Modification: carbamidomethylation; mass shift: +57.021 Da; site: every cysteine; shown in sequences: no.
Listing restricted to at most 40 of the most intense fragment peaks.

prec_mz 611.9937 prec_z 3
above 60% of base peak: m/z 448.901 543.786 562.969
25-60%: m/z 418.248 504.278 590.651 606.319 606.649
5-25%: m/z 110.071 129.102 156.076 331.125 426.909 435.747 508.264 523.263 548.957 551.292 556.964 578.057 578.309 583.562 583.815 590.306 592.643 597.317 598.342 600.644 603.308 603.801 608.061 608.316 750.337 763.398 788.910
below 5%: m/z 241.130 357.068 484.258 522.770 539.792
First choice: TRLQQENERKGTARF
Posterior probability: 0.90
Bond coverage: 5 of 14 | Measured neutral mass: 1832.959 Da | Order taken from the database: L3-E6, N7-E8, R9-K10, G11-F15
Ion assignments:
241.130: b2-NH3
418.248: y7^2
539.792: y9^2
551.292: y5
578.309: y14^3
606.319: precursor-NH3^3
606.649: precursor-NH3^3 isotope
788.910: y13^2

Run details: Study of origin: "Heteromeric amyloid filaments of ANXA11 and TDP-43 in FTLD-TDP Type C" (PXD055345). The sample is from Homo sapiens. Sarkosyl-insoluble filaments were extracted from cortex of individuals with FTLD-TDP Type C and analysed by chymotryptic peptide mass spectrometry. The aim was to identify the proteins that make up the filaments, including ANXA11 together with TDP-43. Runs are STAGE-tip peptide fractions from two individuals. Conditions of this sample: material: prefrontal cortex, sarkosyl-insoluble filament extract; clinical group: FTLD-TDP type C; extract: sarkosyl-insoluble, chymotrypsin digest; fraction: 2. Cleavage enzyme: chymotrypsin. Instrument: Q Exactive Plus; fragmentation: HCD.